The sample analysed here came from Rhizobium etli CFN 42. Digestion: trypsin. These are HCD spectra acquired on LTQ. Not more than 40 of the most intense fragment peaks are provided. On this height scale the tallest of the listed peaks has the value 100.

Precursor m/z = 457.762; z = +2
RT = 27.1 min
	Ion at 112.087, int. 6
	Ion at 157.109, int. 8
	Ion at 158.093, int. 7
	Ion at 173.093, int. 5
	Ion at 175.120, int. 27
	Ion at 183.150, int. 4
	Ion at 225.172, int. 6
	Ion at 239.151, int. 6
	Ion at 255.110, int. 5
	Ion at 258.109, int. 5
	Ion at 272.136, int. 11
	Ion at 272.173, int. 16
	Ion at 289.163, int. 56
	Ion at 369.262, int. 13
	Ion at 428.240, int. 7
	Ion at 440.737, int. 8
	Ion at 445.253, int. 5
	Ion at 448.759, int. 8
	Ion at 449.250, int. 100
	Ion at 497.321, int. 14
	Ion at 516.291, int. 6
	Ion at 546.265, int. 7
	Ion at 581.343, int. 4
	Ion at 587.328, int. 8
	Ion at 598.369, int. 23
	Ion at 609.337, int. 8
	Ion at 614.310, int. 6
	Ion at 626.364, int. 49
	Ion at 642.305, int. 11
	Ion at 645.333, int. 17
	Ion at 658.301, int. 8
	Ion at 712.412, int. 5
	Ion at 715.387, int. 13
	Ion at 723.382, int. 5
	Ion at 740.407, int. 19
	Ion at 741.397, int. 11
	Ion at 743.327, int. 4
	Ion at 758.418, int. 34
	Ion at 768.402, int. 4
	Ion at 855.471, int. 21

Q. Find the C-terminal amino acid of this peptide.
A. R, arginine.

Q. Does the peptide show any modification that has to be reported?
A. No modifications to list.

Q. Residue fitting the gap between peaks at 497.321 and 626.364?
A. A residue mass of 129.043, that of glutamate (E), matches the observed gap of 129.043.

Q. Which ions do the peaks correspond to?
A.
112.087	immonium R-NH3
157.109	y1-H2O
158.093	y1-NH3
175.120	y1
258.109	int. QE
272.136	y2-NH3
289.163	y2
369.262	b3
448.759	precursor-H2O^2+
449.250	precursor-NH3^2+
497.321	b4
546.265	y4
598.369	a5
609.337	b5-NH3
626.364	b5
645.333	y5
712.412	a6
723.382	b6-NH3
740.407	b6
741.397	y6-NH3
758.418	y6

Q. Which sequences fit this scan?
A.
1. RLVQENR - 0.99

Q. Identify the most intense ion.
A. m/z 449.250 is labelled precursor-NH3^2+, which refers to the whole peptide after loss of ammonia.

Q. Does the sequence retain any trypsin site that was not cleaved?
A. Number missed: 1, directly after R1.